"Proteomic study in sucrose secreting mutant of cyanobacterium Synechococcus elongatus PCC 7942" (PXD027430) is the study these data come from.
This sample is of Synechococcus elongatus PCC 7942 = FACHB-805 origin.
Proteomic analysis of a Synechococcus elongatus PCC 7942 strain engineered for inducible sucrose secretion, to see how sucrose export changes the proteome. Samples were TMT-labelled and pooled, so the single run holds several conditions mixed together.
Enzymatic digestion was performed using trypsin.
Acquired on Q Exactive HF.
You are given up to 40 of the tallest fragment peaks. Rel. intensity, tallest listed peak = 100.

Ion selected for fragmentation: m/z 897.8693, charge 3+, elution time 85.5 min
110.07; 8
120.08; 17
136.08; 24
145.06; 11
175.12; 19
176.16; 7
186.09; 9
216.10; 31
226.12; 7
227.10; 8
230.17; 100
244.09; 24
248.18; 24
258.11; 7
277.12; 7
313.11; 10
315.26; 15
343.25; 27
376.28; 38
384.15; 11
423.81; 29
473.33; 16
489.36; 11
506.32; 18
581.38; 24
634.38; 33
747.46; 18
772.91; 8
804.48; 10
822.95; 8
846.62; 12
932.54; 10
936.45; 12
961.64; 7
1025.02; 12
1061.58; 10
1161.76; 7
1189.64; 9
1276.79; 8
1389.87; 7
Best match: (tmt)-LYQLGQEQLLDSIDK(tmt)LK(tmt)
Assignment confidence: 0.99
Chemical formula: C114[13C]12H210N25[15N]3O35 | Calculated mass: 2690.5827 Da | Precursor mass error: +1.3 ppm | Bond coverage: 15 of 16 | Residues whose order the peaks leave open: S12-I13
Peak annotations: 136.08 immonium Y; 186.09 int(GQ); 230.17 whole tag; 258.11 int(QE); 315.26 a1; 343.25 b1; 376.28 y1; 423.81 y3^2+; 489.36 y2; 506.32 b2; 581.38 y6^2+; 634.38 b3; 747.46 b4; 804.48 b5; 846.62 y3; 932.54 b6; 961.64 y4; 1061.58 b7; 1161.76 y6; 1189.64 b8; 1276.79 y7; 1389.87 y8